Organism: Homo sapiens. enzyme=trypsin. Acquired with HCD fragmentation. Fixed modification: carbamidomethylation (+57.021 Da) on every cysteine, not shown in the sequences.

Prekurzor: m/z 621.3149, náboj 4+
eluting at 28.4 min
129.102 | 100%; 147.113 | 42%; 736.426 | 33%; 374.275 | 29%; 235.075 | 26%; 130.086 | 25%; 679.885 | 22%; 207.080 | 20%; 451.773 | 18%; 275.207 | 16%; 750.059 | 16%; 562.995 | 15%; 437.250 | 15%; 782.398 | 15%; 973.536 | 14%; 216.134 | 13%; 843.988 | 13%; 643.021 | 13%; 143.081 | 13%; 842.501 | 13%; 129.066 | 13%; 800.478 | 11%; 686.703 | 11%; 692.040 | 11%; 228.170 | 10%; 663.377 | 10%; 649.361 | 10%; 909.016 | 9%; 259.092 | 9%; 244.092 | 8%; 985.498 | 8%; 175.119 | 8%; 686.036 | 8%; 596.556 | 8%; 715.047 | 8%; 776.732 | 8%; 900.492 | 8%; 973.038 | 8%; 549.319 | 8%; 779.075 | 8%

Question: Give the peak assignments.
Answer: 129.102 (y1-H2O), 130.086 (y1-NH3), 147.113 (y1), 207.080 (a2), 216.134 (internal SK), 228.170 (internal VK), 235.075 (b2), 259.092 (internal EE), 275.207 (y2), 374.275 (y3), 451.773 (y7²⁺), 562.995 (y14³⁺), 679.885 (y11²⁺), 692.040 (y17³⁺), 736.426 (y12²⁺), 750.059 (y19³⁺), 779.075 (y20³⁺), 800.478 (y13²⁺), 843.988 (y14²⁺), 973.038 (y16²⁺), 973.536 (y16²⁺ M+1)

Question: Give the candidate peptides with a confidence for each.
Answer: M[Oxidation]SSSEEESKIDLLDRKEDVKK
Certainty: confident
Could also be: none found

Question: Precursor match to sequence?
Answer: m/z calculated: 621.3140. Resulting error: +1.5 ppm.

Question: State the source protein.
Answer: Tyrosine--tRNA ligase, cytoplasmic (YARS1, P54577), residues 223 to 243.

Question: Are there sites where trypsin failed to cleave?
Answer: Cleavage did not occur after K9, R15, K16 and K20; the total is 4.

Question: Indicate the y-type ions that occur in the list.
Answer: y1, y2, y3, y7, y11, y12, y13, y14, y16, y17, y19 and y20.